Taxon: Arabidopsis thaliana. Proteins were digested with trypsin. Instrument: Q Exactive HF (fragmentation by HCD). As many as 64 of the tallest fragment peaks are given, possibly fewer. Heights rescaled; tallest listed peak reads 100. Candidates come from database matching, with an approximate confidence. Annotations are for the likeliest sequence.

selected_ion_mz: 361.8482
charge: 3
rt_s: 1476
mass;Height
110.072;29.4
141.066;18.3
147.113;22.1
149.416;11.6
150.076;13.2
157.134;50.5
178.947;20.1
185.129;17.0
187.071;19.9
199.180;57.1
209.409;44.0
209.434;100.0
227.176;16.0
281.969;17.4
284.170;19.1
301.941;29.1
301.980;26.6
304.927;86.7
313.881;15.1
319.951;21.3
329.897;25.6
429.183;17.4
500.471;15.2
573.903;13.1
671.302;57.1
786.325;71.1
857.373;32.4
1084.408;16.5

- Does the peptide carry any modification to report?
  Nope.

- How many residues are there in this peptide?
  Residues: 9.

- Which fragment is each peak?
  110.072 = Imm-H | 147.113 = y1 | 199.180 = a2 | 227.176 = b2 | 284.170 = y2 | 429.183 = y7(2+) | 671.302 = y5 | 786.325 = y6 | 857.373 = y7

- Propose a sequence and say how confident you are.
  ILADEEEHK (99%)

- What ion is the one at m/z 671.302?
  The annotation at m/z 671.302 is y5, which stands for the last 5 residues (EEEHK), charge 1+.